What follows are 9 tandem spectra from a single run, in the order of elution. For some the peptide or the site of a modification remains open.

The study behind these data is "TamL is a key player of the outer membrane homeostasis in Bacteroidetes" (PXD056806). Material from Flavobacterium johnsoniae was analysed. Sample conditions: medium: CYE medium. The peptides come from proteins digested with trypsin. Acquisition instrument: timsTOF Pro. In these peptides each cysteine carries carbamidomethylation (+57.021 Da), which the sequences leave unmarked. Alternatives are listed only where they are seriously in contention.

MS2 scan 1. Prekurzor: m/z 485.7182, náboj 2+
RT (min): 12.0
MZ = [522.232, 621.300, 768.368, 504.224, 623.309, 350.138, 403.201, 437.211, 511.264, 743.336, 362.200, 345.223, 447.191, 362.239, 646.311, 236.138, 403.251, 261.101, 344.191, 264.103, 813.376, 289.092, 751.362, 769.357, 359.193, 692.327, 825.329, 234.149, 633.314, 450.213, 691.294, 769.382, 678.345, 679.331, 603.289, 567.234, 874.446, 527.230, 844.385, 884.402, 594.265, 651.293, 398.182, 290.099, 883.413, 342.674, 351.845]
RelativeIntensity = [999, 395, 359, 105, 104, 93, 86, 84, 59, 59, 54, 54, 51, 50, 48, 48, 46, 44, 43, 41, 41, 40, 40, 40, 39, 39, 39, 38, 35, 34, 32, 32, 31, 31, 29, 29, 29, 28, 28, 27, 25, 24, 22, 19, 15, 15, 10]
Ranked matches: {"SDFVCQSK": "high, 99%"}
Fragment ions: y2+ (234.15), y3+ (362.20), y4+ (522.23), y5+ (621.30), y6+ (768.37), y7+ (883.41), b3+ (350.14), y3-H2O+ (344.19), y4-H2O+ (504.22), y5-H2O+ (603.29)

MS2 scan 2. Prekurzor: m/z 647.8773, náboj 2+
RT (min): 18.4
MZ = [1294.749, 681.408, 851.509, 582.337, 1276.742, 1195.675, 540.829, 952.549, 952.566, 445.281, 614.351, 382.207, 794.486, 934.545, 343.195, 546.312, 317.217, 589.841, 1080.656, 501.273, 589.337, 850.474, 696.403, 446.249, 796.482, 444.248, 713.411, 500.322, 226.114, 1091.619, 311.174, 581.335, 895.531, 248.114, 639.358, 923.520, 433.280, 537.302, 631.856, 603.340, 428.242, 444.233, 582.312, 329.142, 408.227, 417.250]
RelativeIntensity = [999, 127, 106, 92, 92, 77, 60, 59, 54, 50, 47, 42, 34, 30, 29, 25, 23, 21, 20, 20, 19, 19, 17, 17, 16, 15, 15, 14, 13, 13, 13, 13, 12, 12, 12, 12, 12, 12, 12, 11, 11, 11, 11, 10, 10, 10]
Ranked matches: {"VDKTGIVHAGIGK": "high, 99%"}
Fragment ions: y3+ (317.22), y5+ (445.28), y6+ (582.34), y7+ (681.41), y8+ (794.49), y9+ (851.51), y10+ (952.55), y11+ (1080.66), y11++ (540.83), y12+ (1195.68), b3+ (343.20), b4+ (444.25), b5+ (501.27), b6+ (614.35), b7+ (713.41), b8+ (850.47), b11+ (1091.62), b11++ (546.31), y10-H2O+ (934.55), y12-H2O++ (589.34), y12-NH3++ (589.84), b7-NH3+ (696.40), b11-H2O++ (537.30), prec-NH3++ (639.36), prec+ (1294.75)

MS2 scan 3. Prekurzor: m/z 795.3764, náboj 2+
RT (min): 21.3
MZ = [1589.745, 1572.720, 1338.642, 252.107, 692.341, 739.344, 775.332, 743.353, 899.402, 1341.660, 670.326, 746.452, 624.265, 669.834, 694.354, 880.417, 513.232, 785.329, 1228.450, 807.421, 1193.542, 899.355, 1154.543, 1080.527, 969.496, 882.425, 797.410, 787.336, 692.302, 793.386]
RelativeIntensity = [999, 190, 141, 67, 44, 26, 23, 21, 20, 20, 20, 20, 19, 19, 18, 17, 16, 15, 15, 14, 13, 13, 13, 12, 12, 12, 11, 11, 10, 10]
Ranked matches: {"NHPSGEYLSEETVK": "low, 45%", "NHPSGEYISEETVK": "low, 45%"}
Fragment ions (top candidate): y6+ (692.34), y10+ (1154.54), y12+ (1338.64), y12++ (669.83), b2+ (252.11), b7+ (785.33), y9-NH3+ (1080.53), prec+ (1589.75)

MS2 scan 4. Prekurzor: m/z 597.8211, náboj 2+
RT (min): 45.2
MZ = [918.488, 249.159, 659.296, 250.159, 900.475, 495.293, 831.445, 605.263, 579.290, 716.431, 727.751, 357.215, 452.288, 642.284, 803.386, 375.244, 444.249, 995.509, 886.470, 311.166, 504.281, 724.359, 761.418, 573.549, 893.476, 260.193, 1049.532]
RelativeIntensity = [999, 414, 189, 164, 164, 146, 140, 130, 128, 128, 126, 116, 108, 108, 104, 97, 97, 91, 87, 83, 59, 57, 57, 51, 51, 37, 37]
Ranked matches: {"YLSDTQINLK": "fairly high, 90%"}
Fragment ions: y2+ (260.19), y6+ (716.43), y7+ (831.45), y8+ (918.49), y3-NH3+ (357.22), y8-H2O+ (900.48), b7-H2O+ (803.39), a2+ (249.16)

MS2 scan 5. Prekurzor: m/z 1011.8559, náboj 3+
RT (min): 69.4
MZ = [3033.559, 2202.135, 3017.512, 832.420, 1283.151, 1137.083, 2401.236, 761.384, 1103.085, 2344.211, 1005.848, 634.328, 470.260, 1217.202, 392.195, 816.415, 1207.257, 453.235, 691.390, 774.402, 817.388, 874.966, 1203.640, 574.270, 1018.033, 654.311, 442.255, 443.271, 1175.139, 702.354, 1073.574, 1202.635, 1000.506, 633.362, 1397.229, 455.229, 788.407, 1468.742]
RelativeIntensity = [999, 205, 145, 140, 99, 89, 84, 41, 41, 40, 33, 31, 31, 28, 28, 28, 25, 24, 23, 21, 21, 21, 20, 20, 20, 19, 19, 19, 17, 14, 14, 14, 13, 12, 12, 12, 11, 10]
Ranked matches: {"QLEVYGAAPASQASIDAYVNAKPLAAGTEK": "low, 60%"}
Fragment ions: y15++ (774.40), y22+ (2202.14), y23++ (1137.08), y24+ (2344.21), y25+ (2401.24), b4+ (470.26), b7+ (761.38), b8+ (832.42), b10+ (1000.51), b4-NH3+ (453.24), b15-H2O+ (1468.74), prec-H2O+++ (1005.85), prec+ (3033.56)

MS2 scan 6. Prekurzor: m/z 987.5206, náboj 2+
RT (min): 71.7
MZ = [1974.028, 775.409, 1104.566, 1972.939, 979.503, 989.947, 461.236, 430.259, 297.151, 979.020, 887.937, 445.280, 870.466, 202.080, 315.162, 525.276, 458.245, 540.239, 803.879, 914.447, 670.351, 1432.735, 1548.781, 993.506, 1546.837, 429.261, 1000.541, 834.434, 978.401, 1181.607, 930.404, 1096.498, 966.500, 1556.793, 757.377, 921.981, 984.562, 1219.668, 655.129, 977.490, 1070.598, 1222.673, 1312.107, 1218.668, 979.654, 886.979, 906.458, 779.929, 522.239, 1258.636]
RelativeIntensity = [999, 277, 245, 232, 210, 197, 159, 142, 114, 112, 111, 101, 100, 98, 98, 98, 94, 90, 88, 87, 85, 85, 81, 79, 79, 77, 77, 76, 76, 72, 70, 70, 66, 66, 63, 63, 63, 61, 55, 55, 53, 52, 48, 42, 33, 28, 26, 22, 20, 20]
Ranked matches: {"NSIINQSLISEGCIINAK": "high, 99%"}
Fragment ions: y4+ (445.28), y7+ (775.41), y10+ (1104.57), y13+ (1432.74), y16++ (886.98), b2+ (202.08), b3+ (315.16), b6+ (670.35), b7+ (757.38), b8+ (870.47), b10+ (1070.60), y17-NH3++ (921.98), b3-H2O+ (297.15), b5-NH3+ (525.28), b11-H2O+ (1181.61), prec-NH3++ (979.02), prec+ (1974.03)

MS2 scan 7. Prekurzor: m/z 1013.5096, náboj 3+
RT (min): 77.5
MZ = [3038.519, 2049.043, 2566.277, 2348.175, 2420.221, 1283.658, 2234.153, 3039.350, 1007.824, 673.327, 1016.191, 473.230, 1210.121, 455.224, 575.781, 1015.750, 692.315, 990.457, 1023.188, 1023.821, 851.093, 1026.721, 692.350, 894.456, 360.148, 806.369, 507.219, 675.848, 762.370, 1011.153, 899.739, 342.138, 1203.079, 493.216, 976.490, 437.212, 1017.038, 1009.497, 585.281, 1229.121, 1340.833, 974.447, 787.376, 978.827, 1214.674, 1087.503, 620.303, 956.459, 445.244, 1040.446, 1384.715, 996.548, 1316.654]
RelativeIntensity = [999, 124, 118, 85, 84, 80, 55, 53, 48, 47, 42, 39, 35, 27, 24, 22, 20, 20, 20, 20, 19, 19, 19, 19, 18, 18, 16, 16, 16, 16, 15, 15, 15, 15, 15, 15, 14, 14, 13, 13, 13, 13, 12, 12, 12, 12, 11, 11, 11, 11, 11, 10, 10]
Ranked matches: {"GGSASIFANNAPGGIINFISKTGQNDFQGR": "fairly high, 90%"}
Fragment ions: y10++ (575.78), y12++ (675.85), y18++ (976.49), y19+ (2049.04), y21+ (2234.15), y22+ (2348.18), y23++ (1210.12), y24+ (2566.28), y24++ (1283.66), b5+ (360.15), b6+ (473.23), b7+ (620.30), b11+ (990.46), b12+ (1087.50), b5-H2O+ (342.14), b6-H2O+ (455.22), b8-H2O+ (673.33), b9-H2O+ (787.38), prec-NH3+++ (1007.82)

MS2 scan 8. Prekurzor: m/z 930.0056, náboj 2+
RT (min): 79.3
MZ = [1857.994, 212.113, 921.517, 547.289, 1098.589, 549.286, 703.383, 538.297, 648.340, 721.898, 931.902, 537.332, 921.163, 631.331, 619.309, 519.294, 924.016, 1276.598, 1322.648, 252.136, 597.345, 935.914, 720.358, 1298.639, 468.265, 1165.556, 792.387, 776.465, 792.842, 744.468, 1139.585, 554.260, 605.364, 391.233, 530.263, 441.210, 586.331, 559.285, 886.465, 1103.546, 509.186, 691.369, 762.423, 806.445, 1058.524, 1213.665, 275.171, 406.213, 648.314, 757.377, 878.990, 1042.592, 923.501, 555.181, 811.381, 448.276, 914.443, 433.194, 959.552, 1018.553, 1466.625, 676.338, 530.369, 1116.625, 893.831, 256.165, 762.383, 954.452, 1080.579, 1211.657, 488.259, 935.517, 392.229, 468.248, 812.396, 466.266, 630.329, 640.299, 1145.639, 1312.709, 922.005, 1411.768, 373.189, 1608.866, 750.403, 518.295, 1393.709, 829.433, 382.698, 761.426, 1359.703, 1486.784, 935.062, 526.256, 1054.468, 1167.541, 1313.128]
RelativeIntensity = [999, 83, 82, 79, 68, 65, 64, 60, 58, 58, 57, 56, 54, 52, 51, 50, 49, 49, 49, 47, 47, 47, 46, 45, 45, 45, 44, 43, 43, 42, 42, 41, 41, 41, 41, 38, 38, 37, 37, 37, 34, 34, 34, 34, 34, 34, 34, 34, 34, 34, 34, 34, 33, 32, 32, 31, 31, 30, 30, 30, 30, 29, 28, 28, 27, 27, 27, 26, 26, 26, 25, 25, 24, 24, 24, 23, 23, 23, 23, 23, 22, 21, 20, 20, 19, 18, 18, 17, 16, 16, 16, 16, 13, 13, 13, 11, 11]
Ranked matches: {"IAAYQTLYTCLLTISK": "fairly high, 90%"}
Fragment ions: y4+ (448.28), y8+ (935.52), y8++ (468.27), y9+ (1098.59), y10+ (1211.66), y11+ (1312.71), b3+ (256.17), b5+ (547.29), b6+ (648.34), b7+ (761.43), b11+ (1298.64), y9-H2O+ (1080.58), y10-H2O++ (597.35), y14-NH3++ (829.43), b5-NH3+ (530.26), b6-H2O+ (630.33), b10-H2O+ (1167.54), b12-H2O+ (1393.71), b14-NH3+ (1608.87), a5+ (519.29)

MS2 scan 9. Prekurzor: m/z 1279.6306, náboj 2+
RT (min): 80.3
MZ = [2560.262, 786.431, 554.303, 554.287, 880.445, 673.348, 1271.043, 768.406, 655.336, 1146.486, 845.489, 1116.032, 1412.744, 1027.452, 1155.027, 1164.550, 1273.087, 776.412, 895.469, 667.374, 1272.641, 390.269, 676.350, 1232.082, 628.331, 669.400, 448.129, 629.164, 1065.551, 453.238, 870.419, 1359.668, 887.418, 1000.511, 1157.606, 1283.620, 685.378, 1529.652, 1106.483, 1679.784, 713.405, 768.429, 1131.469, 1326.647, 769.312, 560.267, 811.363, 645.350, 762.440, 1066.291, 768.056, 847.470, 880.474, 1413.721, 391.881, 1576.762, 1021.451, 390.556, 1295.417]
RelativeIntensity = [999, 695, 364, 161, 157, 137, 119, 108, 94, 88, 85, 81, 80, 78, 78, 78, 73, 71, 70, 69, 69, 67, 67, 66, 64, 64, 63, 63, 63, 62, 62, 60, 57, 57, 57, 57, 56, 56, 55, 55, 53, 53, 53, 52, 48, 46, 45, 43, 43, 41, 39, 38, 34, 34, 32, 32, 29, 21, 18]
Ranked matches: {"LTTEDLIPYWDFNAPDIPNAPR": "fairly high, 90%"}
Fragment ions: y5+ (554.30), y12+ (1326.65), b5+ (560.27), b6+ (673.35), b7+ (786.43), b14+ (1679.78), b6-H2O+ (655.34), b7-H2O+ (768.41), a6+ (645.35)